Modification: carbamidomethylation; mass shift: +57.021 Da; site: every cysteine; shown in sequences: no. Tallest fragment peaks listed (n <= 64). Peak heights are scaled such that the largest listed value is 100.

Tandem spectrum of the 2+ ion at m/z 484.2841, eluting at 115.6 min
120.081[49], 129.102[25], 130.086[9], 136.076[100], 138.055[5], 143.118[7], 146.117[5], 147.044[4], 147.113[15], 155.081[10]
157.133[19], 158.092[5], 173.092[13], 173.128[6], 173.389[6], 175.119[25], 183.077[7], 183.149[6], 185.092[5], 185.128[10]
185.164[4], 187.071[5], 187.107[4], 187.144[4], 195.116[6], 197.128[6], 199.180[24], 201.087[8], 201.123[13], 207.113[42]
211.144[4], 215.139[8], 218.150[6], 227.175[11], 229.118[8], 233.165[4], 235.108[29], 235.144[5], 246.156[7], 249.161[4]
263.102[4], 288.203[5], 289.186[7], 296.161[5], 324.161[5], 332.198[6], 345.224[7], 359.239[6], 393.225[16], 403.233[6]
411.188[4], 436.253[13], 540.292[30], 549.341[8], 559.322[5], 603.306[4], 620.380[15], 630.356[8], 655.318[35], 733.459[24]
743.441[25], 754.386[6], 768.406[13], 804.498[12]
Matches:
#1 YALAIFAAK 99%
Formula: C48H74N10O11
Calculated mass: 966.5539 Da
Precursor error: -0.2 ppm
Explained intensity: 51%
Bonds covered: 8 of 8
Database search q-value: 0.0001
Residues the ladder does not order: none
Ion assignments: 147.11 = y1 | 218.15 = y2 | 289.19 = y3 | 436.25 = y4 | 549.34 = y5 | 620.38 = y6 | 733.46 = y7 | 804.50 = y8 | 235.11 = b2 | 129.10 = y1-H2O | 130.09 = y1-NH3 | 201.12 = y2-NH3 | 207.11 = a2 | 157.13 = internal AL-CO | 185.13 = internal AL | 332.20 = internal AIF | 403.23 = internal AIFA | 120.08 = imm. F | 136.08 = imm. Y

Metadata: The sample: organism: human gut microbiota; material: fecal microbes (stool). enzyme=trypsin. The instrument was Orbitrap Fusion, and the fragmentation method was HCD.